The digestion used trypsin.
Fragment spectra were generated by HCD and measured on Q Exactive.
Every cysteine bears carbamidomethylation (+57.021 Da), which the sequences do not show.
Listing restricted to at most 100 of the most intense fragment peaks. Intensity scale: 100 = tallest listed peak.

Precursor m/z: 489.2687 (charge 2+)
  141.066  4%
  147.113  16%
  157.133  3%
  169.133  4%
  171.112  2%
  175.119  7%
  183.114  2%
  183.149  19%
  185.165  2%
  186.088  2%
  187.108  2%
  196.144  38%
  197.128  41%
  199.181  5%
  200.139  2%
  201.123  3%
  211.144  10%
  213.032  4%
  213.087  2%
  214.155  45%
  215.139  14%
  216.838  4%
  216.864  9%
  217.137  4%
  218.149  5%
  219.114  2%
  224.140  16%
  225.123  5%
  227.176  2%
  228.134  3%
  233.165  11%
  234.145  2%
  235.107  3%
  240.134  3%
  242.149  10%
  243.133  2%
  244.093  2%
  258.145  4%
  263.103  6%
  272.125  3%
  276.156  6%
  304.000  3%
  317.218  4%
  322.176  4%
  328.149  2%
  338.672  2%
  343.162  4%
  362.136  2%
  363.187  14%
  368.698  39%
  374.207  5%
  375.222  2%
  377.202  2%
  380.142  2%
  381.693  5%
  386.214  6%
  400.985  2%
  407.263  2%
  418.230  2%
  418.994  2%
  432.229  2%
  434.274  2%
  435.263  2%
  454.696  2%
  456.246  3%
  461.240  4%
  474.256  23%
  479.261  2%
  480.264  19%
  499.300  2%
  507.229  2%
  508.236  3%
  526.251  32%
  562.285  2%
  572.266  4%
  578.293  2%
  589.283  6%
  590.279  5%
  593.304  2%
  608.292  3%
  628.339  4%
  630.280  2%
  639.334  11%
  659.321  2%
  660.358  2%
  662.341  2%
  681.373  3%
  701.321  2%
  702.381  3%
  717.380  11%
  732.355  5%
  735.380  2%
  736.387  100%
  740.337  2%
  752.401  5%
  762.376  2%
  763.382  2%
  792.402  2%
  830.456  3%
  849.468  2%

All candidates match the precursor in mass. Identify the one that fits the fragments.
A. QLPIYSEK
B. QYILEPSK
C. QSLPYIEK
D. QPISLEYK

QLPIYSEK, option A. Series b and y, matched ions: 10 for A, 3 for B, 4 for C and 3 for D.

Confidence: near certain
Ions assigned: 147.113 [y(1)] | 276.156 [y(2)] | 363.187 [y(3)] | 526.251 [y(4)] | 639.334 [y(5)] | 736.387 [y(6)] | 368.698 [y(6)^2] | 849.468 [y(7)] | 242.149 [b(2)] | 702.381 [b(6)] | 258.145 [y(2)-H2O] | 508.236 [y(4)-H2O] | 224.140 [b(2)-H2O] | 225.123 [b(2)-NH3] | 322.176 [b(3)-NH3] | 434.274 [b(4)-H2O] | 435.263 [b(4)-NH3] | 214.155 [a(2)] | 480.264 [precursor-H2O^2] | 183.149 [int(LP-CO)] | 211.144 [int(LP)] | 362.136 [int(YSE-H2O)] | 374.207 [int(PIY)] | 380.142 [int(YSE)] | 461.240 [int(PIYS)] | 590.279 [int(PIYSE)]